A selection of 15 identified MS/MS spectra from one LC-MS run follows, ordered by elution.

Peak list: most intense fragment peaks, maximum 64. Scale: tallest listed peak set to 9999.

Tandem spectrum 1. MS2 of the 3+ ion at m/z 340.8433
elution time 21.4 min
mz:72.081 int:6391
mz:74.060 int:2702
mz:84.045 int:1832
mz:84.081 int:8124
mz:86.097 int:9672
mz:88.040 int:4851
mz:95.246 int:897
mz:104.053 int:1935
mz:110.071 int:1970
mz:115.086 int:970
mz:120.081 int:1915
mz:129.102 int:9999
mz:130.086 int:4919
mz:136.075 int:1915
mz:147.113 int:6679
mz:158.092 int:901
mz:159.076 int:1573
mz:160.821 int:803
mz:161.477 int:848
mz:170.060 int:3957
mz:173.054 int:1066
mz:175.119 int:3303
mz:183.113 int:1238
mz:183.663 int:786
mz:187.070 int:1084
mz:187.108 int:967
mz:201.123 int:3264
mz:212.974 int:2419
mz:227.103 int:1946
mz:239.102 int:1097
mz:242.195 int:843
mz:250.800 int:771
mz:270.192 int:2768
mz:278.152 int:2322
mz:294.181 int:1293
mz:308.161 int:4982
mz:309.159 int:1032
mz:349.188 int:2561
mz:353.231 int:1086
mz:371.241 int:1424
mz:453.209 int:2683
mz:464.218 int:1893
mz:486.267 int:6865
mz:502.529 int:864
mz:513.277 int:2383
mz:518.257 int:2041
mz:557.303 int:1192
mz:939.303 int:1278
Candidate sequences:
- RLTDADAMK, probability 99%
Explained peaks: 147.113 is y1, 74.060 is y1^2+, 278.152 is y2, 349.188 is y3, 464.218 is y4, 270.192 is b2, 371.241 is b3, 486.267 is b4, 557.303 is b5, 129.102 is y1-18, 130.086 is y1-17, 353.231 is b3-18, 242.195 is a2, 84.081 is imm. K-17, 86.097 is imm. L/I, 88.040 is imm. D, 104.053 is imm. M

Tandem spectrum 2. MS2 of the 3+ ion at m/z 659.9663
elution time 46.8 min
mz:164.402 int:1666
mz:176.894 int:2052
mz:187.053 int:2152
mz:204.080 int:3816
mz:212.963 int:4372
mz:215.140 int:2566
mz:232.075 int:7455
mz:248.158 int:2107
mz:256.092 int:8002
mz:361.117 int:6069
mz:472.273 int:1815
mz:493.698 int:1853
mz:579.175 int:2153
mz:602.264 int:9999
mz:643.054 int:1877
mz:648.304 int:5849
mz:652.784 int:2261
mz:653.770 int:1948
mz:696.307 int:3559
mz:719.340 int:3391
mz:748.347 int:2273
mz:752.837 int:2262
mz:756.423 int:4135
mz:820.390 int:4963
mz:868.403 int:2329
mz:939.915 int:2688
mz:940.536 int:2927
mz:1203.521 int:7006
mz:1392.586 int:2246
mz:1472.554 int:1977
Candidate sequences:
- GC[+71.0371]EIISTPDQDHTDFTK, probability 90%
Explained peaks: 248.158 is y2, 748.347 is y6, 1203.521 is y10, 602.264 is y10^2+, 652.784 is y11^2+, 696.307 is y12^2+, 752.837 is y13^2+, 232.075 is b2, 361.117 is b3, 204.080 is a2

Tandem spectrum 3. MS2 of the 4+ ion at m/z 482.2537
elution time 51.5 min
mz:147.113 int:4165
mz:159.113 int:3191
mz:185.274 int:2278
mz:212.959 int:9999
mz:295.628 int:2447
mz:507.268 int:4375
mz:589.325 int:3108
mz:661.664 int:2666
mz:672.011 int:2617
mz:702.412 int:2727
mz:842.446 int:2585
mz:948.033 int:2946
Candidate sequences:
- QHLQIQSSQSSLDDVIK, probability 90%
Explained peaks: 147.113 is y1, 589.325 is y5, 702.412 is y6, 507.268 is b4

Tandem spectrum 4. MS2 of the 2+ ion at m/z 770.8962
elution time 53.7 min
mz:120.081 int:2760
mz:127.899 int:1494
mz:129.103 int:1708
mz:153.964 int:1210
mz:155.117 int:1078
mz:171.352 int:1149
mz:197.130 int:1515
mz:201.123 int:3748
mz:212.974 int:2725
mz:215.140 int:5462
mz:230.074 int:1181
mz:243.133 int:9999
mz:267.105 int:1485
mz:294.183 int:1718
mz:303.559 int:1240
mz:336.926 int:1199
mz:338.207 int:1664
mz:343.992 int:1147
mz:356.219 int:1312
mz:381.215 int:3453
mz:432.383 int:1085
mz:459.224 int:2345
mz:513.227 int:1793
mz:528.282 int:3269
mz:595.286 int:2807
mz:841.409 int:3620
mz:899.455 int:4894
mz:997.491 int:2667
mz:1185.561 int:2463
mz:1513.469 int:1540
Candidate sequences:
- ELLSTGVVTQHEVE, probability 90%
Explained peaks: 513.227 is y4, 841.409 is y7, 997.491 is y9, 1185.561 is y11, 243.133 is b2, 356.219 is b3, 338.207 is b3-18, 215.140 is a2

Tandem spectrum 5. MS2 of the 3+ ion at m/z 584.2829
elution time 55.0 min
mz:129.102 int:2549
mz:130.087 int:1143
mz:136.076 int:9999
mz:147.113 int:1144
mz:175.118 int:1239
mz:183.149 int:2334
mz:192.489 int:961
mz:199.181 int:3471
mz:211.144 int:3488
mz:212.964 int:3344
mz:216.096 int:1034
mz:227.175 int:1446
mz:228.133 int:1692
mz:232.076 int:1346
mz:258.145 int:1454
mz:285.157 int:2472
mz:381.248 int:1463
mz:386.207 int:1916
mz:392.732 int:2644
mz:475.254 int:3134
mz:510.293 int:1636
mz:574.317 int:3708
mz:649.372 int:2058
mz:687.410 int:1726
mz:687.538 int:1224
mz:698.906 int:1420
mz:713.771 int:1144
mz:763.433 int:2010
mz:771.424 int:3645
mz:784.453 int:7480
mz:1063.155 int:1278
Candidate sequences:
- GC[+71.0371]LDQDTYPLVAEQK, probability 90%
Explained peaks: 147.113 is y1, 475.254 is y4, 574.317 is y5, 687.410 is y6, 784.453 is y7, 392.732 is y7^2+, 232.076 is b2, 129.102 is y1-18, 130.087 is y1-17, 258.145 is y2-17, 386.207 is y3-18, 183.149 is internal PL-28, 211.144 is internal PL, 381.248 is internal PLVA, 510.293 is internal PLVAE, 136.076 is imm. Y

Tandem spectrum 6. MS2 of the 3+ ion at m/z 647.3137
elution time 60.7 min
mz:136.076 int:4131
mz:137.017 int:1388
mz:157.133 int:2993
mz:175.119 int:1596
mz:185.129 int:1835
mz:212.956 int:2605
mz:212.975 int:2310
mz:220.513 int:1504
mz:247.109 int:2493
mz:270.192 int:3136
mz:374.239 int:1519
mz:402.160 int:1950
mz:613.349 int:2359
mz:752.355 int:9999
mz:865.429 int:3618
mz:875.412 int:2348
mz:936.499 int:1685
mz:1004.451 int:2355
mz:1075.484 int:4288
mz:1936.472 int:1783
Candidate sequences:
- RLPVM[+15.9949]M[+15.9949]DEALGYLEDR, probability 90%
Explained peaks: 175.119 is y1, 752.355 is y6, 865.429 is y7, 270.192 is b2, 613.349 is b5, 875.412 is b7, 1004.451 is b8, 1075.484 is b9, 402.160 is y3-17, 157.133 is internal AL-28, 185.129 is internal AL, 247.109 is internal VM[+15.9949], 136.076 is imm. Y

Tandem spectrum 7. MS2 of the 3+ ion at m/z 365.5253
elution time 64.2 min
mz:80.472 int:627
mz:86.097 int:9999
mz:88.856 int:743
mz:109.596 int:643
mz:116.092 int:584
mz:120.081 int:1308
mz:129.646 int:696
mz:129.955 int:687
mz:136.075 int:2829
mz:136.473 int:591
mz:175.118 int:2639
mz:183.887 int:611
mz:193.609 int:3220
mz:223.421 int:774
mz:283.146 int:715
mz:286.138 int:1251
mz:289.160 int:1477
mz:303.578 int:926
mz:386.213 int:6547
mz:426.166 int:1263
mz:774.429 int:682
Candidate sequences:
- YFDLGLPNR, probability 90%
Explained peaks: 175.118 is y1, 289.160 is y2, 386.213 is y3, 193.609 is y3^2+, 426.166 is b3, 283.146 is a2, 286.138 is internal DLG, 86.097 is imm. L/I, 120.081 is imm. F, 136.075 is imm. Y

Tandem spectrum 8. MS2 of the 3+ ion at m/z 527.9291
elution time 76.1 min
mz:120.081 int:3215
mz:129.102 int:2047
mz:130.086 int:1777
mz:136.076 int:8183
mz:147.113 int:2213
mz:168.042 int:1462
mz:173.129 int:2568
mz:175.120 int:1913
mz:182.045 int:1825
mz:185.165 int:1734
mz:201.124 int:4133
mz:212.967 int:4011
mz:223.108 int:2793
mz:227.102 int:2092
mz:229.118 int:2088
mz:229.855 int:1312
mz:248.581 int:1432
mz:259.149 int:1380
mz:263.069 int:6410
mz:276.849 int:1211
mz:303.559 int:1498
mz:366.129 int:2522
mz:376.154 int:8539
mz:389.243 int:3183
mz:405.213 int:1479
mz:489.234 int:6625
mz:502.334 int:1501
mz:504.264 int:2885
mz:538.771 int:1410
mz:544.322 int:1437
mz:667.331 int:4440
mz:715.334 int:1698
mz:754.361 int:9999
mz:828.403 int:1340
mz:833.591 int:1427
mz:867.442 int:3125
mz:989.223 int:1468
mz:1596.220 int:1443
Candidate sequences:
- DM[+15.9949]IIPELSYDLEK, probability 99%
Explained peaks: 147.113 is y1, 389.243 is y3, 504.264 is y4, 667.331 is y5, 754.361 is y6, 867.442 is y7, 263.069 is b2, 376.154 is b3, 489.234 is b4, 715.334 is b6, 828.403 is b7, 129.102 is y1-18, 130.086 is y1-17, 538.771 is y9-17^2+, 173.129 is internal LS-28, 201.124 is internal LS, 227.102 is internal PE, 229.118 is internal DL, 366.129 is internal SYD, 136.076 is imm. Y

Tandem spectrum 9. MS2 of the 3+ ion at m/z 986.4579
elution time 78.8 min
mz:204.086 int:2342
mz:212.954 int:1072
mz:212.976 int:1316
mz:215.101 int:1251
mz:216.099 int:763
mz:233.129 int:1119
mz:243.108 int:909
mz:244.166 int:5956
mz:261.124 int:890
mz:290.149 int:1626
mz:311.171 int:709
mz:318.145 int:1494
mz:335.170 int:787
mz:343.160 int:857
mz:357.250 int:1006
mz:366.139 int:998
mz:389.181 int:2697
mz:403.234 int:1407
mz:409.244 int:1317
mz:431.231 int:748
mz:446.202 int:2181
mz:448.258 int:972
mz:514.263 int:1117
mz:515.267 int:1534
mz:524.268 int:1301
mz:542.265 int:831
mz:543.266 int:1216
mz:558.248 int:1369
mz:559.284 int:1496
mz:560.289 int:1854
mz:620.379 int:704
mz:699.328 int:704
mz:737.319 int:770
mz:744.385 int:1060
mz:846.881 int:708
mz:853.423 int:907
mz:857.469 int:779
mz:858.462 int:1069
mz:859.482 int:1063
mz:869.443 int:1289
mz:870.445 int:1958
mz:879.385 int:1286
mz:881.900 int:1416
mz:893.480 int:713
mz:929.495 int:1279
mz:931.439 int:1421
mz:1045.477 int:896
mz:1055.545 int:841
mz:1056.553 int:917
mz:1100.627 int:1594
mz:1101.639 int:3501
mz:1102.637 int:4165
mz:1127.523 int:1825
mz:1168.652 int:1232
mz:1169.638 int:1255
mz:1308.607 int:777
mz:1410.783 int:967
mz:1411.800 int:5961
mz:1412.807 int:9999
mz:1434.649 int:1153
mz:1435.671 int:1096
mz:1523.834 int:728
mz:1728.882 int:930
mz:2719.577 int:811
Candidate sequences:
- DVQNTFYDIVAEQGAM[+15.9949]EHAQAVDYVK, probability 90%
Explained peaks: 409.244 is y3, 524.268 is y4, 893.480 is y8, 1434.649 is y13, 881.900 is y16^2+, 931.439 is y17^2+, 1045.477 is y19^2+, 215.101 is b2, 343.160 is b3, 558.248 is b5
Probably mixed in: IGPYQPNVPVGIDYVIPK (2+), giving 244.166 is y2, 357.250 is y3, 559.284 is b5, 869.443 is b8, 1100.627 is y10, 1410.783 is y13

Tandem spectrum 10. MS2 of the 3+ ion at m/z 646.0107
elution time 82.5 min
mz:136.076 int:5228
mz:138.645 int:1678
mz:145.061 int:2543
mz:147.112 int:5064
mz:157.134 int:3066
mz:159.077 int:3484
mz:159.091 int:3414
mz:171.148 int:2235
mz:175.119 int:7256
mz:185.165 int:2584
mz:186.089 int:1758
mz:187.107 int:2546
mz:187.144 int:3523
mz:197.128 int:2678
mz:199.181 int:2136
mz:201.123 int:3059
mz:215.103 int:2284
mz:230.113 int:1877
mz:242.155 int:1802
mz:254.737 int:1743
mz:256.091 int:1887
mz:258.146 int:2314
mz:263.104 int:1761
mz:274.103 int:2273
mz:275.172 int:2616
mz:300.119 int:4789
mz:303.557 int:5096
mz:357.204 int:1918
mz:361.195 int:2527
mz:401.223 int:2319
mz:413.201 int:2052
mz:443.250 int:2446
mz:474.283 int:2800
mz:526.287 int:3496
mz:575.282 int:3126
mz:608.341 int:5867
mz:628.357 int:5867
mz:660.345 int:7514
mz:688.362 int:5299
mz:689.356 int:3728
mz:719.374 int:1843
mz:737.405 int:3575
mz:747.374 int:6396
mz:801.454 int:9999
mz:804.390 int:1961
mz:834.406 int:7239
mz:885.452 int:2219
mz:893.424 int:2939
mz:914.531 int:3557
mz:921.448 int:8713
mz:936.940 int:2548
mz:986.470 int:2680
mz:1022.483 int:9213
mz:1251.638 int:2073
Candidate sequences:
- KFPSDLLLTSSSGELWR, probability 99%
Explained peaks: 175.119 is y1, 361.195 is y2, 474.283 is y3, 660.345 is y5, 747.374 is y6, 834.406 is y7, 921.448 is y8, 1022.483 is y9, 575.282 is b5, 688.362 is b6, 801.454 is b7, 401.223 is b7^2+, 914.531 is b8, 145.061 is internal SG, 256.091 is internal SGE-18, 274.103 is internal SGE, 300.119 is internal PSD, 413.201 is internal PSDL, 526.287 is internal PSDLL, 159.091 is imm. W

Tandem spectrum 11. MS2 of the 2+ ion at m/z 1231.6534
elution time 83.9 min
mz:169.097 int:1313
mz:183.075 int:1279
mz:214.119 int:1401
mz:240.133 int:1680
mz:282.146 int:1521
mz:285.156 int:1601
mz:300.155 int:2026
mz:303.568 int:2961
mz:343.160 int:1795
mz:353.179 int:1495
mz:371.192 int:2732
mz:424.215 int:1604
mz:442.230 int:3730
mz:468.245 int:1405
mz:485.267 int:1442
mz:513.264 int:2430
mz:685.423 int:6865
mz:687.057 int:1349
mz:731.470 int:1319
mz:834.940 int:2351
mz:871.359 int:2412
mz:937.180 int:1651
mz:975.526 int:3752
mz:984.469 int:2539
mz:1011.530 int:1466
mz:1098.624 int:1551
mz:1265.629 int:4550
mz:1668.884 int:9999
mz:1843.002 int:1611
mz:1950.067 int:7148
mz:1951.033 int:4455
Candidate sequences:
- EVAAAAPALPFYYYHIPALTGVK, probability 90%
Explained peaks: 685.423 is y7, 1098.624 is y10, 1668.884 is y14, 834.940 is y14^2+, 1950.067 is y17, 975.526 is y17^2+, 300.155 is b3, 371.192 is b4, 442.230 is b5, 513.264 is b6, 282.146 is b3-18, 353.179 is b4-18, 424.215 is b5-18, 169.097 is internal AP, 214.119 is internal AAA, 240.133 is internal AAP, 285.156 is internal AAAA

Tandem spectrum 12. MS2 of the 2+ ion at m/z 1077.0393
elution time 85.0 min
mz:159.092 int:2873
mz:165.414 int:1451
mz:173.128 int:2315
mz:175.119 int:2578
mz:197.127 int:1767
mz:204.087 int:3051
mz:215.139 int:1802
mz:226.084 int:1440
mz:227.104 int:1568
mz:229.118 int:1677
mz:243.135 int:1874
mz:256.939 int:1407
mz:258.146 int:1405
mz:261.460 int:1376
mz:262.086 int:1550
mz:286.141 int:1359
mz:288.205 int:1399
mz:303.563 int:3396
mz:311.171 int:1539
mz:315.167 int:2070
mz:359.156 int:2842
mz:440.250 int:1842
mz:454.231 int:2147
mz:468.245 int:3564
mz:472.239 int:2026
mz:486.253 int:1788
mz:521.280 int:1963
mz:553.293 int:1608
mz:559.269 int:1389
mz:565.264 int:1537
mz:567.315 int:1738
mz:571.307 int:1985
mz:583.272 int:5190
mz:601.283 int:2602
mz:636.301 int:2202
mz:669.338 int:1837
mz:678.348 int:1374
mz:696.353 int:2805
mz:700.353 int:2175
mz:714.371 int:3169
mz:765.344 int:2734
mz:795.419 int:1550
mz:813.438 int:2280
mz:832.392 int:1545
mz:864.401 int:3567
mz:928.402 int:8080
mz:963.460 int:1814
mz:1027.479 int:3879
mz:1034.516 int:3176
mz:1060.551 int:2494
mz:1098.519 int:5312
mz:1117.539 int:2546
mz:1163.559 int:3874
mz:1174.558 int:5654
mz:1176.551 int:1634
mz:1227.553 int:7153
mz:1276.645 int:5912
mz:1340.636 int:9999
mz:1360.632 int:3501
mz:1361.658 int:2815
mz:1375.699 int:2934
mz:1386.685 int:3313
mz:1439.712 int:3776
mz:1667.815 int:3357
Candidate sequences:
- ELSGVDLVIEAVYEDM[+15.9949]NLK, probability 99%
Explained peaks: 521.280 is y4, 636.301 is y5, 765.344 is y6, 928.402 is y7, 1027.479 is y8, 1098.519 is y9, 1227.553 is y10, 1340.636 is y11, 1439.712 is y12, 1667.815 is y14, 243.135 is b2, 486.253 is b5, 601.283 is b6, 714.371 is b7, 813.438 is b8, 1034.516 is y9-64, 1163.559 is y10-64, 1276.645 is y11-64, 468.245 is b5-18, 583.272 is b6-18, 696.353 is b7-18, 795.419 is b8-18, 215.139 is a2, 229.118 is internal DL, 258.146 is internal LSG, 262.086 is internal M[+15.9949]N, 359.156 is internal SGVD

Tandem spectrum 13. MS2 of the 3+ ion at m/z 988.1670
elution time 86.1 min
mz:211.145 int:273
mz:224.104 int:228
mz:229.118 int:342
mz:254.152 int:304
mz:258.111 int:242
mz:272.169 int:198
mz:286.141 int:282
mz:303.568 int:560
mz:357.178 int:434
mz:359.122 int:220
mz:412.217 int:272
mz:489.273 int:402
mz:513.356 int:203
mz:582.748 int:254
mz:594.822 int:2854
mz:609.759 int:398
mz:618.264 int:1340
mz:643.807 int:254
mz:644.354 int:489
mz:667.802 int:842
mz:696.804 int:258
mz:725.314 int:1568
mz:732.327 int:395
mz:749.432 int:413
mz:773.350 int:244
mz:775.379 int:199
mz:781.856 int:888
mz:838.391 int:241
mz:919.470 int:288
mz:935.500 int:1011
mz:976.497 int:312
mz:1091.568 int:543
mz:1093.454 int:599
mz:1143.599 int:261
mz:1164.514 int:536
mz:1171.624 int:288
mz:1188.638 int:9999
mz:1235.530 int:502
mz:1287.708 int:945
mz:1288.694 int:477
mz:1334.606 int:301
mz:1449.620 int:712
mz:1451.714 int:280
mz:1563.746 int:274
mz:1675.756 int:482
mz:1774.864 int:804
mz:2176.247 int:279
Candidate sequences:
- DNEDGPQHTVAAVDLLVPGVGELFGGSLR, probability 90%
Explained peaks: 489.273 is y5, 749.432 is y7, 935.500 is y9, 1091.568 is y11, 1188.638 is y12, 594.822 is y12^2+, 1287.708 is y13, 644.354 is y13^2+, 359.122 is b3, 1093.454 is b10, 582.748 is b11^2+, 1235.530 is b12, 618.264 is b12^2+, 1334.606 is b13, 667.802 is b13^2+, 1449.620 is b14, 725.314 is b14^2+, 781.856 is b15^2+, 838.391 is b16^2+, 1774.864 is b17, 1171.624 is y12-17, 609.759 is b12-17^2+, 773.350 is b15-17^2+, 229.118 is internal DL, 254.152 is internal VPG, 286.141 is internal AVD, 357.178 is internal AAVD

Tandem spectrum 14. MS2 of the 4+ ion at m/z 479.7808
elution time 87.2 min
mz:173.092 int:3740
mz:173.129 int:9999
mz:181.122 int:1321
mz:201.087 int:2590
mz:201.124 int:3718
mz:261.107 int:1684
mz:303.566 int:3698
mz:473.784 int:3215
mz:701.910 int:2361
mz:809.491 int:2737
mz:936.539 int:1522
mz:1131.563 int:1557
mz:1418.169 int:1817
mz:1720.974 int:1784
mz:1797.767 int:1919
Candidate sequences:
- SLAEITELIHTALLVHR, probability 90%
Explained peaks: 809.491 is y7, 473.784 is y8^2+, 701.910 is y12^2+, 201.124 is b2, 173.129 is a2, 173.092 is internal TA, 201.087 is internal AE

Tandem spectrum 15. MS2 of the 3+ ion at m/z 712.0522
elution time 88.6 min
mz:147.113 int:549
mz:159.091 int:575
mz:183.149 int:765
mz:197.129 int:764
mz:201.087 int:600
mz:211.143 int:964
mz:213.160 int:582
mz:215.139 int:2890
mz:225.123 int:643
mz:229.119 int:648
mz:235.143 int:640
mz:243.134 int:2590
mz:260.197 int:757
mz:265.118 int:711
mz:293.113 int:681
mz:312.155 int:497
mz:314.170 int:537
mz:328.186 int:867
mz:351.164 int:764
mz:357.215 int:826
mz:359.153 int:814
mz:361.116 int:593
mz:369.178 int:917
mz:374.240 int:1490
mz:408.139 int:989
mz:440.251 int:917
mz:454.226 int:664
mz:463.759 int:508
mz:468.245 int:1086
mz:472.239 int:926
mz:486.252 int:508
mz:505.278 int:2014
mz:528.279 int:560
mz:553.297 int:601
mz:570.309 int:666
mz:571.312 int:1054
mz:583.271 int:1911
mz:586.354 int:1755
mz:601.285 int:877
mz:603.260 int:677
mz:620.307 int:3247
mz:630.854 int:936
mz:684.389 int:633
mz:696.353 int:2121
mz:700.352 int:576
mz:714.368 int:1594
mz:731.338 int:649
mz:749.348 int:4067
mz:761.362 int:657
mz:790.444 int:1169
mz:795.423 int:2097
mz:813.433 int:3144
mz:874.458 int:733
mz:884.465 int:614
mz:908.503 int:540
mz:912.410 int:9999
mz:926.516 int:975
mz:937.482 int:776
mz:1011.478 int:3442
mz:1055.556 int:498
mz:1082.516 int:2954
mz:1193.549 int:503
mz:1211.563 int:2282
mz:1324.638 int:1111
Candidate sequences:
- QEFGWILPLLM[+15.9949]GFPLTAGK, probability 90%
Explained peaks: 147.113 is y1, 586.354 is y6, 790.444 is y8, 937.482 is y9, 630.854 is y12^2+, 761.362 is b6, 159.091 is imm. W
Probably mixed in: ELSGVDLVIEAVYEDMNLK (3+), giving 243.134 is b2, 260.197 is y2, 374.240 is y3, 486.252 is b5, 505.278 is y4, 601.285 is b6, 620.307 is y5, 714.368 is b7, 749.348 is y6, 813.433 is b8, 912.410 is y7, 926.516 is b9, 1011.478 is y8, 1055.556 is b10, 1082.516 is y9, 1211.563 is y10, 1324.638 is y11

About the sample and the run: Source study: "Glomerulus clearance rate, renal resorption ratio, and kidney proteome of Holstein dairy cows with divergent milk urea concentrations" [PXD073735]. Source organism: Bos taurus. Sample conditions: strain: German Holstein; material: kidney cortex and medulla; medium: total mixed ration, 15% crude protein. The digestion used trypsin. Acquired on Q Exactive HF.